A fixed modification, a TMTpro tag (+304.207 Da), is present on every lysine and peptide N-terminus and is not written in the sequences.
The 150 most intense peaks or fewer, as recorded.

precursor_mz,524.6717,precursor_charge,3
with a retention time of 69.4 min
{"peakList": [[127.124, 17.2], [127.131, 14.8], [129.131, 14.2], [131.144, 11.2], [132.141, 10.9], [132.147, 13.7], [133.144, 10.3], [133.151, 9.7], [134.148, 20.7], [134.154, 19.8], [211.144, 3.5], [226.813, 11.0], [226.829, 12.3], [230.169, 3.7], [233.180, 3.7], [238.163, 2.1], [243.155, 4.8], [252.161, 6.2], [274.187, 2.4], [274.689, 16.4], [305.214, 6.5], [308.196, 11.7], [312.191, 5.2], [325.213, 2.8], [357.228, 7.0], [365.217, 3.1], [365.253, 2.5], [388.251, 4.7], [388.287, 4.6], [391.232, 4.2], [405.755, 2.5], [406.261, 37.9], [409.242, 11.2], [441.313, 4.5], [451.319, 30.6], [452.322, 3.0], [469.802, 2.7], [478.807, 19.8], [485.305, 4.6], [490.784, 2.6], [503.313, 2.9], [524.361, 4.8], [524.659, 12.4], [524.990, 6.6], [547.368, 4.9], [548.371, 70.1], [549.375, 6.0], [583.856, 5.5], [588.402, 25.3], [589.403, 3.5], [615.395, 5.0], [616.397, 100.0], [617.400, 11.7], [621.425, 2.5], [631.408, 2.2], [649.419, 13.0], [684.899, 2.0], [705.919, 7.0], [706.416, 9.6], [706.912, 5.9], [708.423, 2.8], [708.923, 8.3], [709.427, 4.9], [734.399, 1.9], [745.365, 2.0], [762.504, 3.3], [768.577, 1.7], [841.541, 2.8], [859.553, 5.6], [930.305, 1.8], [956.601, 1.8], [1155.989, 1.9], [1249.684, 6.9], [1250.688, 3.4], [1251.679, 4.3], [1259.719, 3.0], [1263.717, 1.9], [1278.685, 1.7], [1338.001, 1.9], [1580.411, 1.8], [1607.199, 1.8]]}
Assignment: TPLPPLTPK 0.99
Mods: only the fixed ones; Elemental formula: C62[13C]14H128N12[15N]4O18; Precursor mass error: -0.7 ppm; Matched intensity: 73%; Cleavages seen: 8 of 8; Protein: LexA repressor (lexA, Q6MHM9); Position in protein: 5-13; Precursor neutral mass: 1570.993 Da
Identified fragments: tag reporter = 127.124 | tag reporter = 127.131 | tag reporter = 129.131 | tag reporter = 131.144 | tag reporter = 132.141 | tag reporter = 132.147 | tag reporter = 133.144 | tag reporter = 133.151 | tag reporter = 134.148 | tag reporter = 134.154 | int. PL = 211.144 | y2^2 = 274.689 | tag ion = 305.214 | int. PLP = 308.196 | int. PLT = 312.191 | y3^2 = 325.213 | b1 = 406.261 | int. PPLT = 409.242 | y1 = 451.319 | y1 13C = 452.322 | y6-18^2 = 469.802 | y6^2 = 478.807 | b2-18 = 485.305 | b2 = 503.313 | y2 = 548.371 | y2 13C = 549.375 | a3 = 588.402 | a3 13C = 589.403 | b3 = 616.397 | b3 13C = 617.400 | y3-18 = 631.408 | y3 = 649.419 | y4 = 762.504 | y5-18 = 841.541 | y5 = 859.553 | y6 = 956.601

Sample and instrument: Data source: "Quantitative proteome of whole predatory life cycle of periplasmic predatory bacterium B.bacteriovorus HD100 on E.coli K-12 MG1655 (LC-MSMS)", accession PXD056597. Species: Bdellovibrio bacteriovorus HD100. Recorded for this sample: strain: HD100 and K-12 MG1655; material: cell pellet; genotype: wild type; medium: Ca/HEPES buffer. Digest: trypsin. Spectrometer: Orbitrap Fusion Lumos.